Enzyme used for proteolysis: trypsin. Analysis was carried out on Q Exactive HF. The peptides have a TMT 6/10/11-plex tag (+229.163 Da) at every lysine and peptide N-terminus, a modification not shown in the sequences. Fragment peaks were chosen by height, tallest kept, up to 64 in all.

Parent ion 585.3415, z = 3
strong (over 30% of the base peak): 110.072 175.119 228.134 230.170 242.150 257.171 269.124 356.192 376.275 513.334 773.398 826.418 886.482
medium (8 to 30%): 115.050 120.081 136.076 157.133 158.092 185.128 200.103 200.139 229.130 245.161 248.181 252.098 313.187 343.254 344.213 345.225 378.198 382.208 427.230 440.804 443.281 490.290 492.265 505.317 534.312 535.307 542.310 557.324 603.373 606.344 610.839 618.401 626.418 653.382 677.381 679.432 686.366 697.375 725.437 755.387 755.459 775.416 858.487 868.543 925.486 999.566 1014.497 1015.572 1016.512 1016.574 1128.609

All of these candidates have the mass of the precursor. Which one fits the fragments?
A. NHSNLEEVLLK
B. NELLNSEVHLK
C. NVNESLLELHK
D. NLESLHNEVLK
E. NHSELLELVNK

Answer: C (NVNESLLELHK). Per candidate, the matched b and y ions number 2 for A, 4 for B, 14 for C, 2 for D and 2 for E.

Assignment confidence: very strong, 99%
Fragment annotation: 110.072 imm H, 230.170 intact tag, 257.171 y(2)^2+, 344.213 b(1), 376.275 y(1), 443.281 b(2), 513.334 y(2), 557.324 b(3), 626.418 y(3), 686.366 b(4), 755.387 b(5)-H2O, 755.459 y(4), 773.398 b(5), 858.487 a(6), 868.543 y(5), 886.482 b(6), 999.566 b(7), 1128.609 b(8)